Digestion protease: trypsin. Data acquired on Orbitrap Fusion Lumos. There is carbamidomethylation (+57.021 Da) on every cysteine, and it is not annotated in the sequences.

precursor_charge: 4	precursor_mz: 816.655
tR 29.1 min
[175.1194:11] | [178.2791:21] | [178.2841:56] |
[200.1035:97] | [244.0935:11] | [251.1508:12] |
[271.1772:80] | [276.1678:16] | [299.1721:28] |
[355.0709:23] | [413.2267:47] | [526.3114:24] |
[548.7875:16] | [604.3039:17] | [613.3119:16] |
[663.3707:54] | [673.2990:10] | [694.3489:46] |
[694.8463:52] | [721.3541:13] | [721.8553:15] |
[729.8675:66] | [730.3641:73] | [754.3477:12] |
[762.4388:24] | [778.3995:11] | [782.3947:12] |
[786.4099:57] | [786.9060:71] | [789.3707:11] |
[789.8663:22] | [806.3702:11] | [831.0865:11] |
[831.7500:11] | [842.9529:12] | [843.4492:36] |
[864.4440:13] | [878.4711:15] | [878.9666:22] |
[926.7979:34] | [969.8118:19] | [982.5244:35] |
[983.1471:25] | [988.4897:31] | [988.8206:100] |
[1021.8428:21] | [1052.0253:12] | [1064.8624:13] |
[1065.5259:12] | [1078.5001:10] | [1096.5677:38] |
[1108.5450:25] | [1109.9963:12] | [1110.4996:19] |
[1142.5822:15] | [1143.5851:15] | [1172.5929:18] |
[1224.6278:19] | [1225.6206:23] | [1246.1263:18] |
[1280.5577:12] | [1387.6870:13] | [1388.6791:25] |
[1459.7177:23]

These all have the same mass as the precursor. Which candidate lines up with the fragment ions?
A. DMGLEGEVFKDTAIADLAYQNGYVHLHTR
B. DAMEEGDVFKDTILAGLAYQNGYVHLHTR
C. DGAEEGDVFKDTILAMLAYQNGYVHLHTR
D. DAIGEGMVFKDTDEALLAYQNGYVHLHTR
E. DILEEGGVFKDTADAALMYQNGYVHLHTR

D fits best. b and y ions matched: 16 for A, 14 for B, 18 for C, 23 for D and 12 for E.

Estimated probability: 90%
Explained peaks:
ion	m/z
y26^3	988.8206
y12^2 13C	730.3641
y13^2 13C	786.9060
y12^2	729.8675
y13^2	786.4099
y5	663.3707
y11^2 13C	694.8463
y3	413.2267
y11^2	694.3489
y9	1096.5677
y8	982.5244
y24^3	926.7979
y19^2	1108.5450
y4	526.3114
y6	762.4388
y10 13C	1225.6206
y15^2 13C	878.9666
y10	1224.6278
y25^3	969.8118
y21^2	1246.1263
y20^2	1172.5929
y10-NH3^2	604.3039
y9^2	548.7875
y2	276.1678
y15^2	878.4711
y12-NH3^2 13C	721.8553
y11	1387.6870
y12-NH3^2	721.3541
internal-HL	251.1508
y14^2	842.9529
internal-GEG	244.0935
y21^3	831.0865
y1	175.1194